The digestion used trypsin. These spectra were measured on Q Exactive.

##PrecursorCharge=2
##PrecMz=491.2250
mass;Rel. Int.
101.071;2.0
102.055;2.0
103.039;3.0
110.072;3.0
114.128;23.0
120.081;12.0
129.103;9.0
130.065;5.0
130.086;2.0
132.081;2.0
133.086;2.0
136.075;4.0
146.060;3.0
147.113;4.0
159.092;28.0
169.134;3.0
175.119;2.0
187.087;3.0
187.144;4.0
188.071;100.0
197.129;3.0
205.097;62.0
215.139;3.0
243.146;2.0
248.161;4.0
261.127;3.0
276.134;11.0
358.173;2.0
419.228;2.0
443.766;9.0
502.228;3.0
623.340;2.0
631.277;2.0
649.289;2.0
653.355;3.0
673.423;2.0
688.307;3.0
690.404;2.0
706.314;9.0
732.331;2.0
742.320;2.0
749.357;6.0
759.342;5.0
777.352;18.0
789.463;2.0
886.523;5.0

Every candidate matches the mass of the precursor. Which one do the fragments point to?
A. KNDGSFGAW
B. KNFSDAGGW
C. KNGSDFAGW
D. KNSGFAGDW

A, that is, KNDGSFGAW. The b and y ion matches total 8 for A, 3 for B, 5 for C and 3 for D.

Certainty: 99%
Annotation: 205.097 = y1; 159.092 = Imm-W; 777.352 = b8; 120.081 = Imm-F; 276.134 = y2; 706.314 = b7; 749.357 = a8; 759.342 = b8-H2O; 187.087 = y1-H2O; 502.228 = b5; 688.307 = b7-H2O; 243.146 = b2; 358.173 = b3; 631.277 = b6-H2O; 649.289 = b6